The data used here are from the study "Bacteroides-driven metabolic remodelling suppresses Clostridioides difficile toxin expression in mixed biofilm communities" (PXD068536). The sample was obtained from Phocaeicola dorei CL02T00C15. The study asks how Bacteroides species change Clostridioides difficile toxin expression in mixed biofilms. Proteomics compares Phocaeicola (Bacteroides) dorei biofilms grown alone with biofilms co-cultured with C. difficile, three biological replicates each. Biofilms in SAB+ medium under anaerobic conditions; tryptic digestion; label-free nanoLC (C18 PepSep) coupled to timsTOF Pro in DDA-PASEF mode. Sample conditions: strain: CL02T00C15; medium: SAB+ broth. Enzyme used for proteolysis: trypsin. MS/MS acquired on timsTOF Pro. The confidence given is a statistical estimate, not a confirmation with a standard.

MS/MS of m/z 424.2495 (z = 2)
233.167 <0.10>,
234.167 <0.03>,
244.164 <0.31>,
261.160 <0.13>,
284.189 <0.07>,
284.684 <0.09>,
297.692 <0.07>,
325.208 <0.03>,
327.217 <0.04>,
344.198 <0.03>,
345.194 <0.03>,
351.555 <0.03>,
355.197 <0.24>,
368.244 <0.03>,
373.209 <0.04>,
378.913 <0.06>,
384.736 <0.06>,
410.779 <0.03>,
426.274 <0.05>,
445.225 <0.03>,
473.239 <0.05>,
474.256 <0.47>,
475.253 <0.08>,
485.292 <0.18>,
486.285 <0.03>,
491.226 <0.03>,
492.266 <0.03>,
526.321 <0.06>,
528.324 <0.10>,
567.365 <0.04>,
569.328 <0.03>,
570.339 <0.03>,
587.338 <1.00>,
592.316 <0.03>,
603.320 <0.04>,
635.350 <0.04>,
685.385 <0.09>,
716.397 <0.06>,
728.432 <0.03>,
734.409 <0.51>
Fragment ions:
244.164,y2
373.209,y3
474.256,y4
587.338,y5
734.409,y6
261.160,b2
355.197,y3-H2O
569.328,y5-H2O
716.397,y6-H2O
233.167,a2
Candidates:
1. LFITEPK: very high
Monoisotopic mass: 846.4851 Da | Error: -0.8 ppm | Intensity explained: 65% | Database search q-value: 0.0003 | Measured neutral mass: 846.484 Da